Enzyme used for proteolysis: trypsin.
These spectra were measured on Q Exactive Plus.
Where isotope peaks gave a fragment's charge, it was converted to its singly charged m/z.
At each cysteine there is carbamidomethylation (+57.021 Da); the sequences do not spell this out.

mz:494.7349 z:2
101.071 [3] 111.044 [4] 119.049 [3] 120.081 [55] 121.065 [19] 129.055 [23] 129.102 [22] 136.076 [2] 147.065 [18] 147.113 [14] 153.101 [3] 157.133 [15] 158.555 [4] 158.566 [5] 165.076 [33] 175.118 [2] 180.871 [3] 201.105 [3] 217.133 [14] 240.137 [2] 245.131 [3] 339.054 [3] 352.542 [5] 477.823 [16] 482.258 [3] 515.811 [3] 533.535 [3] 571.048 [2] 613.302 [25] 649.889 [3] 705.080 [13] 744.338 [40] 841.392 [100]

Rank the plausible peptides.
FPMMSTFK (99%)

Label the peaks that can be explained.
y7 (841.392), imm(F) (120.081), y6 (744.338), y5 (613.302), y1-H2O (129.102), y1 (147.113), a2 (217.133), y4 (482.258), b2 (245.131)

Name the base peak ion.
The ion y7 gives the peak at m/z 841.392; it corresponds to the last 7 residues (PMMSTFK), charge 1+.

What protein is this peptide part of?
Beta-lactamase (blaTEM-1, Q4AE67), residues 64 to 71.